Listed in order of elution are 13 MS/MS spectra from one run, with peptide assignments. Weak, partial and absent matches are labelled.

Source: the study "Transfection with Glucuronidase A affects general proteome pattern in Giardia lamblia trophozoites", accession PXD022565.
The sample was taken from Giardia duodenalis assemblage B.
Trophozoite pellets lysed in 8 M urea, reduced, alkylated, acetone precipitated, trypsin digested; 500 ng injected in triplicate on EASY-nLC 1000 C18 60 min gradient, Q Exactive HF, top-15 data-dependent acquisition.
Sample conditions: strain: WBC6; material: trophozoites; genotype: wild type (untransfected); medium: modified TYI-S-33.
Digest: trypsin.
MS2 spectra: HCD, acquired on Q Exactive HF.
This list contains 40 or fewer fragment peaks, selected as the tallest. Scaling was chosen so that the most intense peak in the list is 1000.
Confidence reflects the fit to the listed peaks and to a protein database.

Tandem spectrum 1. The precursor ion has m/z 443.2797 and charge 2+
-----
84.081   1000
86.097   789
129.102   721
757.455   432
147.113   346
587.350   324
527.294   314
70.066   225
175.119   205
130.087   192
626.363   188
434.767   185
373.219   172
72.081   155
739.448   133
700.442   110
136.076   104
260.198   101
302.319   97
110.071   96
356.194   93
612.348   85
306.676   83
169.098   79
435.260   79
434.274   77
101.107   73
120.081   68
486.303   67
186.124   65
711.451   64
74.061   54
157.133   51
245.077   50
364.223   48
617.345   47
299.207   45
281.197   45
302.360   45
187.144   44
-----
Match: KGITIPTR, high / KGVNQVIK, very low
More than one sequence is compatible with the scan.
Chemical formula: C39H72N12O11 | Cleavages seen: 6 of 7
Peak identities (best match):
-----
84.081   1000 K-NH3 immonium
86.097   789 L/I immonium
129.102   721 ?
757.455   432 y7
147.113   346 ?
587.350   324 y5
527.294   314 ?
70.066   225 P immonium
175.119   205 y1
130.087   192 ?
626.363   188 ?
434.767   185 prec-NH3 2+
373.219   172 y3
72.081   155 ?
739.448   133 y7-H2O
700.442   110 y6
136.076   104 ?
260.198   101 ?
302.319   97 ?
110.071   96 ?
356.194   93 y3-NH3
612.348   85 ?
306.676   83 ?
169.098   79 b2-NH3
435.260   79 ?
434.274   77 prec-H2O 2+
101.107   73 a1
120.081   68 ?
486.303   67 y4
186.124   65 b2
711.451   64 ?
74.061   54 T immonium
157.133   51 ?
245.077   50 ?
364.223   48 ?
617.345   47 ?
299.207   45 b3
281.197   45 b3-H2O
302.360   45 ?
187.144   44 ?
-----

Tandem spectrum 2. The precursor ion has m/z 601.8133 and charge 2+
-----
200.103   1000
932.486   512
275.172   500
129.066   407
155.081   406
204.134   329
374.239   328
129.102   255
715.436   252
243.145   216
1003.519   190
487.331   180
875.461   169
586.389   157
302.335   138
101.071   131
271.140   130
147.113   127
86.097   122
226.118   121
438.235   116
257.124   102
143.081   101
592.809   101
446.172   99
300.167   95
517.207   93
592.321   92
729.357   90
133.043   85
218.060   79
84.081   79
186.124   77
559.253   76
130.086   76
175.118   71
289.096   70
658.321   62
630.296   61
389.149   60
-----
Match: AGAAGC(+57.02)EVIVAGK, very high
Chemical formula: C50H87N15O17S | Cleavages seen: 10 of 12
Peak identities:
-----
200.103   1000 b3
932.486   512 y9
275.172   500 y3
129.066   407 b2
155.081   406 ?
204.134   329 y2
374.239   328 y4
129.102   255 y1-H2O
715.436   252 y7
243.145   216 a4
1003.519   190 y10
487.331   180 ?
875.461   169 y8
586.389   157 y6
302.335   138 ?
101.071   131 a2
271.140   130 b4
147.113   127 y1
86.097   122 L/I immonium
226.118   121 ?
438.235   116 y8 2+
257.124   102 int. GAAG
143.081   101 int. AA
592.809   101 prec-H2O 2+
446.172   99 int. GC(+57.02)EV
300.167   95 ?
517.207   93 ?
592.321   92 ?
729.357   90 ?
133.043   85 C(cam) immonium
218.060   79 int. GC(+57.02)
84.081   79 K-NH3 immonium
186.124   77 y2-H2O
559.253   76 ?
130.086   76 y1-NH3
175.118   71 ?
289.096   70 int. AGC(+57.02)
658.321   62 ?
630.296   61 ?
389.149   60 int. C(+57.02)EV
-----

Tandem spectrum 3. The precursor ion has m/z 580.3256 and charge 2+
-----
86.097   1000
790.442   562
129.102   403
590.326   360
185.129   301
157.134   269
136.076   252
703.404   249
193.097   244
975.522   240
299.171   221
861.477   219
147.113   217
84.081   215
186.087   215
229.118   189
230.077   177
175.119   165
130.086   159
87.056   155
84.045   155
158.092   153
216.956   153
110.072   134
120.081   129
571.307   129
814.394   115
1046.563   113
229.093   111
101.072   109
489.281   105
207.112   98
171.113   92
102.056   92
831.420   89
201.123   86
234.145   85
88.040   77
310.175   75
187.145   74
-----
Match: IANASLTSQVR, very high
Chemical formula: C48H86N16O17 | Cleavages seen: 8 of 10
Peak identities:
-----
86.097   1000 L/I immonium
790.442   562 y7
129.102   403 ?
590.326   360 y5
185.129   301 b2
157.134   269 a2
136.076   252 ?
703.404   249 y6
193.097   244 ?
975.522   240 y9
299.171   221 b3
861.477   219 y8
147.113   217 ?
84.081   215 ?
186.087   215 int. AN
229.118   189 ?
230.077   177 ?
175.119   165 y1
130.086   159 ?
87.056   155 N immonium
84.045   155 Q-NH3 immonium
158.092   153 y1-NH3
216.956   153 ?
110.072   134 ?
120.081   129 ?
571.307   129 ?
814.394   115 ?
1046.563   113 y10
229.093   111 ?
101.072   109 Q immonium
489.281   105 y4
207.112   98 ?
171.113   92 ?
102.056   92 ?
831.420   89 ?
201.123   86 int. SL
234.145   85 ?
88.040   77 ?
310.175   75 ?
187.145   74 ?
-----

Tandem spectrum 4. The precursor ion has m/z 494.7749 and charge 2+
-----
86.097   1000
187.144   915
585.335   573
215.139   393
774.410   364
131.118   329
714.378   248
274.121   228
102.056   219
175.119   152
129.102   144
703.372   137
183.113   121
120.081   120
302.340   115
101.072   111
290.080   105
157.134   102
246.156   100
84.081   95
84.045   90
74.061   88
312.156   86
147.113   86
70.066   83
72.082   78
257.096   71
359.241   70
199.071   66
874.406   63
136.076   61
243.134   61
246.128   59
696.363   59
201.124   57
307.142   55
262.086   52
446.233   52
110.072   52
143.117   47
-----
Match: TLAGSIAEAR, very high
Chemical formula: C41H73N13O15 | Cleavages seen: 5 of 9
Peak identities:
-----
86.097   1000 L/I immonium
187.144   915 a2
585.335   573 ?
215.139   393 b2
774.410   364 y8
131.118   329 ?
714.378   248 ?
274.121   228 ?
102.056   219 E immonium
175.119   152 y1
129.102   144 ?
703.372   137 y7
183.113   121 int. SI-H2O
120.081   120 ?
302.340   115 ?
101.072   111 ?
290.080   105 ?
157.134   102 ?
246.156   100 y2
84.081   95 ?
84.045   90 E-H2O immonium
74.061   88 a1
312.156   86 ?
147.113   86 ?
70.066   83 ?
72.082   78 ?
257.096   71 ?
359.241   70 ?
199.071   66 ?
874.406   63 ?
136.076   61 ?
243.134   61 ?
246.128   59 ?
696.363   59 ?
201.124   57 int. SI
307.142   55 ?
262.086   52 ?
446.233   52 y4
110.072   52 ?
143.117   47 ?
-----
Looks chimeric with: LC(+57.02)EPELAR (2+), giving b2 = 274.121 | y3 = 359.241 | y5 = 585.335 | y6 = 714.378 | y7 = 874.406

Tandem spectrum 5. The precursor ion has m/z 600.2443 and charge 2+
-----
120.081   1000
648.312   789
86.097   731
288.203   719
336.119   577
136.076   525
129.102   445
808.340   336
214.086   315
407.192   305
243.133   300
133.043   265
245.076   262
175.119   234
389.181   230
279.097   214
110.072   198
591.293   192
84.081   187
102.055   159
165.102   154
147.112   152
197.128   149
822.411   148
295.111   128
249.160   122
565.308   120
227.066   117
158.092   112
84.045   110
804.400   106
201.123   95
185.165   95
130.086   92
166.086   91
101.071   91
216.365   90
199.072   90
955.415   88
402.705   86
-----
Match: EDFC(+57.02)GGMDIR, very high
Chemical formula: C48H74N14O18S2 | Cleavages seen: 6 of 9
Peak identities:
-----
120.081   1000 F immonium
648.312   789 y6
86.097   731 L/I immonium
288.203   719 y2
336.119   577 ?
136.076   525 ?
129.102   445 ?
808.340   336 y7
214.086   315 ?
407.192   305 ?
243.133   300 ?
133.043   265 C(cam) immonium
245.076   262 b2
175.119   234 y1
389.181   230 ?
279.097   214 ?
110.072   198 ?
591.293   192 y5
84.081   187 ?
102.055   159 a1
165.102   154 ?
147.112   152 ?
197.128   149 ?
822.411   148 ?
295.111   128 ?
249.160   122 ?
565.308   120 ?
227.066   117 b2-H2O
158.092   112 y1-NH3
84.045   110 E-H2O immonium
804.400   106 ?
201.123   95 ?
185.165   95 ?
130.086   92 ?
166.086   91 ?
101.071   91 ?
216.365   90 ?
199.072   90 ?
955.415   88 y8
402.705   86 ?
-----

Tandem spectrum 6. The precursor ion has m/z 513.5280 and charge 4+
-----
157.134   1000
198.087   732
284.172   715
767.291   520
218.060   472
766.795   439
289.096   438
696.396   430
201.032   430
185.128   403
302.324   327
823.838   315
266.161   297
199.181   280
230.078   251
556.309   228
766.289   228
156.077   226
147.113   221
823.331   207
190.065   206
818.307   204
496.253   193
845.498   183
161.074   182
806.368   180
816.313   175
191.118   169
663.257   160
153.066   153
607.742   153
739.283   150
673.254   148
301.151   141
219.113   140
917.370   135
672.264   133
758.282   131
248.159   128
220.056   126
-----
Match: KVSPGSISSYEAPHIHITK, low
Peak identities:
-----
157.134   1000 ?
198.087   732 ?
284.172   715 ?
767.291   520 ?
218.060   472 ?
766.795   439 ?
289.096   438 ?
696.396   430 ?
201.032   430 ?
185.128   403 ?
302.324   327 ?
823.838   315 ?
266.161   297 ?
199.181   280 ?
230.078   251 ?
556.309   228 b6
766.289   228 ?
156.077   226 ?
147.113   221 y1
823.331   207 ?
190.065   206 ?
818.307   204 ?
496.253   193 ?
845.498   183 y7
161.074   182 ?
806.368   180 ?
816.313   175 ?
191.118   169 ?
663.257   160 ?
153.066   153 ?
607.742   153 ?
739.283   150 ?
673.254   148 ?
301.151   141 ?
219.113   140 ?
917.370   135 ?
672.264   133 ?
758.282   131 ?
248.159   128 y2
220.056   126 ?
-----

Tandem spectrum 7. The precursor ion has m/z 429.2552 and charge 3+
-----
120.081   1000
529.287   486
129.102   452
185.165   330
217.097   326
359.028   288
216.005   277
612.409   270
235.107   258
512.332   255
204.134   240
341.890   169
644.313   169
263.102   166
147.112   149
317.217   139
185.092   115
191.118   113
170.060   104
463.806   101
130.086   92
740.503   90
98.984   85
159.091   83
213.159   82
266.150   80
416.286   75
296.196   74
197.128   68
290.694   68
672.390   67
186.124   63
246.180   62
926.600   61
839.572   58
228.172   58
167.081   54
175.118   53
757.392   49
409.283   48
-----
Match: FDPSVKPVVLGK, very high
Chemical formula: C61H100N14O16 | Cleavages seen: 9 of 11
Peak identities:
-----
120.081   1000 F immonium
529.287   486 ?
129.102   452 y1-H2O
185.165   330 int. VL-CO
217.097   326 ?
359.028   288 ?
216.005   277 ?
612.409   270 y6
235.107   258 a2
512.332   255 y10 2+
204.134   240 y2
341.890   169 y10 3+
644.313   169 ?
263.102   166 b2
147.112   149 y1
317.217   139 y3
185.092   115 int. PS
191.118   113 ?
170.060   104 ?
463.806   101 y9 2+
130.086   92 y1-NH3
740.503   90 y7
98.984   85 ?
159.091   83 ?
213.159   82 int. VL
266.150   80 ?
416.286   75 y4
296.196   74 int. PVV
197.128   68 int. PV
290.694   68 ?
672.390   67 ?
186.124   63 y2-H2O
246.180   62 ?
926.600   61 y9
839.572   58 y8
228.172   58 int. VK
167.081   54 int. PS-H2O
175.118   53 ?
757.392   49 ?
409.283   48 int. PVVL
-----

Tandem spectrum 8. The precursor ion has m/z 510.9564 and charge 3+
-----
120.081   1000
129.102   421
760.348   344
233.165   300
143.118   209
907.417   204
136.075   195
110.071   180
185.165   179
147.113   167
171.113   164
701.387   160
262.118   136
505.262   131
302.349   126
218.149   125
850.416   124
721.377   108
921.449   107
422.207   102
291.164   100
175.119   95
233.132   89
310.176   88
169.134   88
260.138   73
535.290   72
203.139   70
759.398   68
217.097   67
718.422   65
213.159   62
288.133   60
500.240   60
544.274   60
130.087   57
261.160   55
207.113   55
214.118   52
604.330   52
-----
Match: FNVIKVEPVSEAAK, high
Chemical formula: C70H115N17O21 | Cleavages seen: 6 of 13
Peak identities:
-----
120.081   1000 F immonium
129.102   421 y1-H2O
760.348   344 ?
233.165   300 ?
143.118   209 ?
907.417   204 ?
136.075   195 ?
110.071   180 ?
185.165   179 ?
147.113   167 y1
171.113   164 ?
701.387   160 y7
262.118   136 b2
505.262   131 y5
302.349   126 ?
218.149   125 y2
850.416   124 ?
721.377   108 ?
921.449   107 ?
422.207   102 ?
291.164   100 ?
175.119   95 ?
233.132   89 ?
310.176   88 ?
169.134   88 ?
260.138   73 ?
535.290   72 ?
203.139   70 ?
759.398   68 ?
217.097   67 ?
718.422   65 ?
213.159   62 ?
288.133   60 ?
500.240   60 ?
544.274   60 ?
130.087   57 y1-NH3
261.160   55 ?
207.113   55 ?
214.118   52 ?
604.330   52 y6
-----

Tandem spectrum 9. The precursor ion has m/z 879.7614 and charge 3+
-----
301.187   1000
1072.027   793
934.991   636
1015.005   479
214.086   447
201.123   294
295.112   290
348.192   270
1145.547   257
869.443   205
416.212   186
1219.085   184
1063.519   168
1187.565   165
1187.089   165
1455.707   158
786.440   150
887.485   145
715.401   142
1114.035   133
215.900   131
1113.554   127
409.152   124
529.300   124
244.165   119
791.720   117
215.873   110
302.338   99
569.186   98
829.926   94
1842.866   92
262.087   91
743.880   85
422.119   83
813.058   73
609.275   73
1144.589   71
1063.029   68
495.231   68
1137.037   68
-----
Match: SIFM(+15.99)NC(+57.02)LPATRGEEQTASVIDGPK, very high
Chemical formula: C111H181N31O39S2 | Cleavages seen: 15 of 23
Peak identities:
-----
301.187   1000 y3
1072.027   793 y20 2+
934.991   636 y18 2+
1015.005   479 y19 2+
214.086   447 ?
201.123   294 b2
295.112   290 int. FM(+15.99)
348.192   270 b3
1145.547   257 y21 2+
869.443   205 y17-H2O 2+
416.212   186 y4
1219.085   184 y22 2+
1063.519   168 y20-NH3 2+
1187.565   165 ?
1187.089   165 y22-CH4SO 2+
1455.707   158 ?
786.440   150 y8
887.485   145 y9
715.401   142 y7
1114.035   133 ?
215.900   131 ?
1113.554   127 y21-CH4SO 2+
409.152   124 int. FM(+15.99)N
529.300   124 y5
244.165   119 y2
791.720   117 ?
215.873   110 ?
302.338   99 ?
569.186   98 int. FM(+15.99)NC(+57.02)
829.926   94 y16 2+
1842.866   92 ?
262.087   91 int. M(+15.99)N
743.880   85 y14 2+
422.119   83 int. M(+15.99)NC(+57.02)
813.058   73 y22 3+
609.275   73 b5
1144.589   71 y11
1063.029   68 y20-H2O 2+
495.231   68 b4
1137.037   68 y21-NH3 2+
-----

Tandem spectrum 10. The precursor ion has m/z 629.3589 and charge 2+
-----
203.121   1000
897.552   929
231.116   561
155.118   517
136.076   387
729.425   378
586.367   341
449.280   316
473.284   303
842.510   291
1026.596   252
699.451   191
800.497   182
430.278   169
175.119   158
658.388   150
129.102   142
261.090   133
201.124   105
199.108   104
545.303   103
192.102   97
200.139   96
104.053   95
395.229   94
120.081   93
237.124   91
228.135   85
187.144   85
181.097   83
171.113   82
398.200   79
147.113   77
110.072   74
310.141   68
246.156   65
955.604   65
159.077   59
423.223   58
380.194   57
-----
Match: GTGSLLALDGVVR, very high
Chemical formula: C54H96N16O18 | Cleavages seen: 7 of 12
Peak identities:
-----
203.121   1000 ?
897.552   929 ?
231.116   561 ?
155.118   517 ?
136.076   387 ?
729.425   378 y7
586.367   341 ?
449.280   316 ?
473.284   303 ?
842.510   291 y8
1026.596   252 ?
699.451   191 ?
800.497   182 ?
430.278   169 y4
175.119   158 y1
658.388   150 y6
129.102   142 ?
261.090   133 ?
201.124   105 ?
199.108   104 ?
545.303   103 y5
192.102   97 ?
200.139   96 ?
104.053   95 ?
395.229   94 ?
120.081   93 ?
237.124   91 ?
228.135   85 ?
187.144   85 ?
181.097   83 ?
171.113   82 ?
398.200   79 b5-H2O
147.113   77 ?
110.072   74 ?
310.141   68 ?
246.156   65 ?
955.604   65 ?
159.077   59 b2
423.223   58 ?
380.194   57 ?
-----

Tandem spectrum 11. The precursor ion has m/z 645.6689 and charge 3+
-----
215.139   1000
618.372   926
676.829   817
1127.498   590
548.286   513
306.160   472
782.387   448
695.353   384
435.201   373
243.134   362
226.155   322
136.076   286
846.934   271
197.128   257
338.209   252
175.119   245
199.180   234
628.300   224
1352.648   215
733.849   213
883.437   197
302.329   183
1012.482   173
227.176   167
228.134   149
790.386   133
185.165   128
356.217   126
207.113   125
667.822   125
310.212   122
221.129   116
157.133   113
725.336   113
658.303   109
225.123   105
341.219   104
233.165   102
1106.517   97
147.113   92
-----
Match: EIILNPKDETSFIEMR, very high
Chemical formula: C85H139N21O28S | Cleavages seen: 14 of 15
Peak identities:
-----
215.139   1000 a2
618.372   926 ?
676.829   817 y11 2+
1127.498   590 y9
548.286   513 y4
306.160   472 y2
782.387   448 y6
695.353   384 y5
435.201   373 y3
243.134   362 b2
226.155   322 int. PK
136.076   286 ?
846.934   271 y14 2+
197.128   257 ?
338.209   252 b3-H2O
175.119   245 y1
199.180   234 int. II-CO
628.300   224 y10 2+
1352.648   215 y11
733.849   213 y12 2+
883.437   197 y7
302.329   183 ?
1012.482   173 y8
227.176   167 int. II
228.134   149 int. LN
790.386   133 y13 2+
185.165   128 ?
356.217   126 b3
207.113   125 ?
667.822   125 y11-H2O 2+
310.212   122 ?
221.129   116 ?
157.133   113 ?
725.336   113 y12-NH3 2+
658.303   109 int. PKDETS
225.123   105 b2-H2O
341.219   104 int. ILN
233.165   102 ?
1106.517   97 ?
147.113   92 ?
-----

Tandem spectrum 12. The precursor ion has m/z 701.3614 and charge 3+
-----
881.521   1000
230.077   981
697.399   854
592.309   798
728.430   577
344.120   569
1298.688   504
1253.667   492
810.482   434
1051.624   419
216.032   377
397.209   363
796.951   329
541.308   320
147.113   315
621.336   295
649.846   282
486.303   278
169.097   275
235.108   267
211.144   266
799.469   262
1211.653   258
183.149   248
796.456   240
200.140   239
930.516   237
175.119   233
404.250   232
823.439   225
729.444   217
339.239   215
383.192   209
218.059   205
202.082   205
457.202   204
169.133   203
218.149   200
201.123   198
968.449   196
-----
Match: NDNLSFLSC(+57.02)GIALGVHGTVK, very high
Chemical formula: C91H148N26O29S | Cleavages seen: 12 of 19
Peak identities:
-----
881.521   1000 y9
230.077   981 b2
697.399   854 y7
592.309   798 ?
728.430   577 ?
344.120   569 b3
1298.688   504 y13
1253.667   492 ?
810.482   434 y8
1051.624   419 y11
216.032   377 ?
397.209   363 ?
796.951   329 ?
541.308   320 y5
147.113   315 y1
621.336   295 ?
649.846   282 y13 2+
486.303   278 ?
169.097   275 ?
235.108   267 int. SF
211.144   266 ?
799.469   262 ?
1211.653   258 y12
183.149   248 ?
796.456   240 ?
200.140   239 ?
930.516   237 ?
175.119   233 ?
404.250   232 y4
823.439   225 y16 2+
729.444   217 ?
339.239   215 ?
383.192   209 ?
218.059   205 int. C(+57.02)G
202.082   205 a2
457.202   204 b4
169.133   203 ?
218.149   200 ?
201.123   198 int. LS
968.449   196 ?
-----

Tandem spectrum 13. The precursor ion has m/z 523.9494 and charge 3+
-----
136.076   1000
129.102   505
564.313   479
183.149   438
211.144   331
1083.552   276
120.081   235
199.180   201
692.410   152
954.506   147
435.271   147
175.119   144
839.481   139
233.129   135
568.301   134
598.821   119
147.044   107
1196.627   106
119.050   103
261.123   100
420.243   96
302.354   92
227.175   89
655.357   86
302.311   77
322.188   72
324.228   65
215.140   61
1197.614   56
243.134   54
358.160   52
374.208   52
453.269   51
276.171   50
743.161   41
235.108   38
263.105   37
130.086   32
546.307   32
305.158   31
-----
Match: YPLIEDFKELFR, very high
Chemical formula: C76H112N16O20 | Cleavages seen: 10 of 11
Peak identities:
-----
136.076   1000 Y immonium
129.102   505 ?
564.313   479 y4
183.149   438 int. PL-CO
211.144   331 int. PL
1083.552   276 y8
120.081   235 F immonium
199.180   201 int. LI-CO
692.410   152 y5
954.506   147 y7
435.271   147 y3
175.119   144 y1
839.481   139 y6
233.129   135 a2
568.301   134 int. PLIED
598.821   119 y9 2+
147.044   107 ?
1196.627   106 y9
119.050   103 ?
261.123   100 b2
420.243   96 y6 2+
302.354   92 ?
227.175   89 int. LI
655.357   86 y10 2+
302.311   77 ?
322.188   72 y2
324.228   65 int. PLI
215.140   61 int. IE-CO
1197.614   56 ?
243.134   54 int. IE
358.160   52 int. IED
374.208   52 b3
453.269   51 int. PLIE
276.171   50 int. FK
743.161   41 ?
235.108   38 int. DF-CO
263.105   37 int. DF
130.086   32 ?
546.307   32 y4-H2O
305.158   31 y2-NH3
-----